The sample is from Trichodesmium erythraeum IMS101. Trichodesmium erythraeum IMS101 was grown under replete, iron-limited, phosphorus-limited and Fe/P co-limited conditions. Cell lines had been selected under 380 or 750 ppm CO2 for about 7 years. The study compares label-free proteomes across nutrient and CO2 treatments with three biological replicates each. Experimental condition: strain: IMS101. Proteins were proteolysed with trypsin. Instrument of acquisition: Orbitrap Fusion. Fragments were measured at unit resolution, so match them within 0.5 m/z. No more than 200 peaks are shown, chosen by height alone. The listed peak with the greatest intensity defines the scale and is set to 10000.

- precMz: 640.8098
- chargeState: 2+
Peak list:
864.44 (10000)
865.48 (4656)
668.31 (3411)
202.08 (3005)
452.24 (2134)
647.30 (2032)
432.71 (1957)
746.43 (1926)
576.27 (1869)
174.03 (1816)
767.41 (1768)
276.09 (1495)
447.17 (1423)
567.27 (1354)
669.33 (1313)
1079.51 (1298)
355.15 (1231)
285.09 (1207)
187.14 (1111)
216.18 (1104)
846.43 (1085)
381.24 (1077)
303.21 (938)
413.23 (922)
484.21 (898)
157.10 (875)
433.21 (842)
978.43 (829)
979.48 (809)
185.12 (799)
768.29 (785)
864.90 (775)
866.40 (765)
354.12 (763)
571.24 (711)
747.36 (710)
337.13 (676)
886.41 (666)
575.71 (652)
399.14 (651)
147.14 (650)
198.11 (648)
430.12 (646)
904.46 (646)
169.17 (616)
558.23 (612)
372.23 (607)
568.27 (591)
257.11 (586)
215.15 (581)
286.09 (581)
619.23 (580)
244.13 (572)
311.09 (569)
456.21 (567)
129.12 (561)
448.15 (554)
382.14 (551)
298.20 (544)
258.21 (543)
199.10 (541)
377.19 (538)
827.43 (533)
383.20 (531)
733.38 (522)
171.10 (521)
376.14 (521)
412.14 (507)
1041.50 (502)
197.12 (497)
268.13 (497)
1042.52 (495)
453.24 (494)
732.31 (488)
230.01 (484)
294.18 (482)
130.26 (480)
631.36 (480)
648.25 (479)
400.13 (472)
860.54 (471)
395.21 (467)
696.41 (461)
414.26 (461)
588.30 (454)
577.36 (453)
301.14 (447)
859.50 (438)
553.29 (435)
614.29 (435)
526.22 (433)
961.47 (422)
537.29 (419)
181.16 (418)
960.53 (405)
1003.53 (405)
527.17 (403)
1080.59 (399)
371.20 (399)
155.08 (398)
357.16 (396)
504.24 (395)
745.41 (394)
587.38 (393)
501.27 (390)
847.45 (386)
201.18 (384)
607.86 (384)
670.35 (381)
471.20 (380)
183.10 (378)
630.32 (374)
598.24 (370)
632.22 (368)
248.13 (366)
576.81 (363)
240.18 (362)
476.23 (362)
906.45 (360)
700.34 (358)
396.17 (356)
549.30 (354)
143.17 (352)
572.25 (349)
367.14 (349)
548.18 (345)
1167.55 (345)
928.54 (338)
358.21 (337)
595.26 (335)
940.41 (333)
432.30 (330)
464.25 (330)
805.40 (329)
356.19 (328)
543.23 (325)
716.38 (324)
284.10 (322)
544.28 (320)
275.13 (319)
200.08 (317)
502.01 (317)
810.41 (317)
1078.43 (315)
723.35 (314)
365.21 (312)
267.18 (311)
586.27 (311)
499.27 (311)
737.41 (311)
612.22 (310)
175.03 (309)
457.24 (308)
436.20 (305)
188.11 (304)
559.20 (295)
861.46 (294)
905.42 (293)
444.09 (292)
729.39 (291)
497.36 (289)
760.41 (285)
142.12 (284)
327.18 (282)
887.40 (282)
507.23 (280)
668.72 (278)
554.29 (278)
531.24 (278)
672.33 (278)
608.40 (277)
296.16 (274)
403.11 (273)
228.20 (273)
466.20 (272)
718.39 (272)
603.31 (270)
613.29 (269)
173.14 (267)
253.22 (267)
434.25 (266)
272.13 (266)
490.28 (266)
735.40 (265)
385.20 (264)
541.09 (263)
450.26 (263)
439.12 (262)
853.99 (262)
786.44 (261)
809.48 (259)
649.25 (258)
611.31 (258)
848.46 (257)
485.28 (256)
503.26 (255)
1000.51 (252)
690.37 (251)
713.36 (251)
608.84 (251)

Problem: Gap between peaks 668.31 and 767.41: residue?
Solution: Here the gap is 99.10, a match for valine (V) with its residue mass of 99.07.

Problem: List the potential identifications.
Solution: SNTNPVTDASFK 99%

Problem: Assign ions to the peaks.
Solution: 864.44 is y8, 668.31 is y6, 202.08 is b2, 452.24 is y4, 432.71 is y8^2+, 174.03 is a2, 767.41 is y7, 276.09 is y2-H2O, 567.27 is y5, 1079.51 is y10, 285.09 is b3-H2O, 846.43 is y8-H2O, 381.24 is y3, 303.21 is b3, 978.43 is y9, 768.29 is y7 isotope, 399.14 is b4-H2O, 147.14 is y1, 568.27 is y5 isotope, 453.24 is y4 isotope, 294.18 is y2, 1080.59 is y10 isotope, 595.26 is b6-H2O, 275.13 is a3

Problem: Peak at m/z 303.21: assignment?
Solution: The identity of the m/z 303.21 peak is b3: the first 3 residues (SNT), charge 1+.